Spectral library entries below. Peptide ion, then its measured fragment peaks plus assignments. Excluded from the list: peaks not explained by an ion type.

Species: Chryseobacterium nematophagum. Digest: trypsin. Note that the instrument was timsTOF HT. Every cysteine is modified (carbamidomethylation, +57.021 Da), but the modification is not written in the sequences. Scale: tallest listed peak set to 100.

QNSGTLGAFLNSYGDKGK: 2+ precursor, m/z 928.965
332.231[1.68] [y3]  369.159[1.81] [b4-H2O]  370.136[1.81] [b4-NH3]  471.182[2.95] [b5-NH3]
487.253[1.72] [y5-NH3]  488.214[2.47] [b5]  504.276[3.06] [y5]  573.298[1.41] [a6]
583.277[5.53] [b6-H2O]  584.258[1.61] [b6-NH3]  601.298[1.79] [b6]  641.300[1.77] [b7-NH3]
658.315[3.14] [b7]  667.346[2.59] [y6]  685.356[2.10] [y13²⁺]  729.347[1.32] [b8]
735.889[1.12] [y14²⁺]  754.375[8.49] [y7]  764.397[1.14] [y15²⁺]  855.926[1.14] [y17-H2O²⁺]
868.421[7.70] [y8]  876.427[1.62] [b9]  981.501[6.55] [y9]  1128.577[12.88] [y10]
1199.606[2.83] [y11]  1256.625[12.60] [y12]  1369.713[3.97] [y13]  1614.803[5.21] [y16]
1856.918[100.00] [parent]
ID confidence: 0.99